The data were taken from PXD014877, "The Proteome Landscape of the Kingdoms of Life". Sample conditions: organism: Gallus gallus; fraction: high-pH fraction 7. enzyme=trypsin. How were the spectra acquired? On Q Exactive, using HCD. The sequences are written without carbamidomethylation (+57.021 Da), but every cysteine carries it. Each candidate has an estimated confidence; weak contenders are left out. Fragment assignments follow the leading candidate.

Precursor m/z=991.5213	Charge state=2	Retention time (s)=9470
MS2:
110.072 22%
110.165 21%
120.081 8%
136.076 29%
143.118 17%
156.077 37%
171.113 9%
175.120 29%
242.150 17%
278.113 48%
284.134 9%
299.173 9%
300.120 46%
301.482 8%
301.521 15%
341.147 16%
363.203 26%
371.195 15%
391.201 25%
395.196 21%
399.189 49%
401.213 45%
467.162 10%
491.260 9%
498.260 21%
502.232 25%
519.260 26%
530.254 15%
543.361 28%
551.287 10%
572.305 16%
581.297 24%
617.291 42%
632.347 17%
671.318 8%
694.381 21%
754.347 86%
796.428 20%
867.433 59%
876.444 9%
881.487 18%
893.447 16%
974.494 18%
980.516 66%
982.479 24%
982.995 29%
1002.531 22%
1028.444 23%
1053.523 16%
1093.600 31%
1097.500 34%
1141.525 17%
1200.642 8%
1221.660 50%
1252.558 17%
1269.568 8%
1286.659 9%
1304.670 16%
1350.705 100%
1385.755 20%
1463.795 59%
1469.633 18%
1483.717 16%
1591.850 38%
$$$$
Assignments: 175.120 (y1 +R) | 401.213 (y3 +PE) | 530.254 (y4 +E) | 617.291 (y5 +S) | 754.347 (y6 +H) | 867.433 (y7 +I) | 980.516 (y8 +I) | 1093.600 (y9 +I) | 1221.660 (y10 +Q) | 1350.705 (y11 +E) | 1463.795 (y12 +I) | 1591.850 (y13 +Q) | 796.428 (y13 2+) | 881.487 (y15 2+ +GI) | 278.113 (b3 +GYG) | 391.201 (b4 +I) | 519.260 (b5 +Q) | 632.347 (b6 +I) | 1002.531 (b9 +EQI) | 502.232 (b5-NH3) | 363.203 (a4) | 491.260 (a5) | 982.995 (parent-NH3 2+) | 143.118 (int(GI-CO)) | 171.113 (int(GI)) | 242.150 (int(IQ)) | 299.173 (int(GIQ)) | 371.195 (int(QIE)) | 110.072 (imm(H)) | 136.076 (imm(Y))
Assignment: GYGIQIEQIIIHSEPER
Certainty: confident
Elemental formula: C88H140N24O28 | Theoretical neutral mass: 1981.0269 Da | Precursor mass error: +0.6 ppm | Intensity explained: 61% | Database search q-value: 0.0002 | Residues whose order the peaks leave open: G1-Y2, P15-E16